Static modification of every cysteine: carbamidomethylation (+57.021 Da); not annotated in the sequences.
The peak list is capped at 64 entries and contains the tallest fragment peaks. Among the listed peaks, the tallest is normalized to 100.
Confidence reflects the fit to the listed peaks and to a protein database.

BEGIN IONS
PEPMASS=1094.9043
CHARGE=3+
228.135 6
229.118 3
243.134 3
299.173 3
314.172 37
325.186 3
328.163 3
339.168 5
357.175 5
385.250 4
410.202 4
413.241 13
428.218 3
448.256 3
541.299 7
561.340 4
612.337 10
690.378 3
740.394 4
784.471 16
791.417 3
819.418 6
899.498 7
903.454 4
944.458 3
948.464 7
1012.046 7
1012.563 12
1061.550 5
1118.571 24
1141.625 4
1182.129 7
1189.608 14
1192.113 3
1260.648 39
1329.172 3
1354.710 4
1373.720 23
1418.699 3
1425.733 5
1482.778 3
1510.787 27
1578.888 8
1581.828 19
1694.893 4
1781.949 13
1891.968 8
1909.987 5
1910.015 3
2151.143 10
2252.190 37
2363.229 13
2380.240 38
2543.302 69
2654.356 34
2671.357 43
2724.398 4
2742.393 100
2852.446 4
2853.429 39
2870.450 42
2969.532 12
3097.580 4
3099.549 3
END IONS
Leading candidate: ALEVQAQYQTQLQSLAHLAAGLEEELSSVR - 99%
Modified residues: none; Error: +0.6 ppm; Protein: Keratin, type I cytoskeletal 19 (wu:fk65c09, A0AC58G542); Organism: Danio rerio
Ion assignments:
228.135,int. VQ
229.118,int. EV
243.134,int. LE
299.173,int. VQA
314.172,b3
328.163,int. QAQ
339.168,int. EVQ-H2O
357.175,int. EVQ
413.241,b4
428.218,int. EVQA
448.256,y4
541.299,b5
561.340,y5
612.337,b6
690.378,y6
740.394,b7
791.417,y15^2
819.418,y7
903.454,b8
948.464,y8
1012.046,b18^2
1061.550,y9
1118.571,y10
1182.129,y22-NH3^2
1189.608,y11
1260.648,y12
1373.720,b12
1510.787,y14
1581.828,y15
1694.893,y16
1781.949,y17
1891.968,b17-H2O
1909.987,b17
2151.143,y20
2252.190,y21
2363.229,y22-NH3
2380.240,y22
2543.302,y23
2654.356,y24-NH3
2671.357,y24
2724.398,y25-H2O
2742.393,y25
2852.446,y26-H2O
2853.429,y26-NH3
2870.450,y26
2969.532,y27

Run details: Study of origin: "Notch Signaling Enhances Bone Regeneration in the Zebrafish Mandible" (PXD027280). Sample from Danio rerio. The sample: material: regenerating mandible tissue. Digestion: trypsin. Instrument for these spectra: Q Exactive HF. Where isotope peaks gave a fragment's charge, it was converted to its singly charged m/z.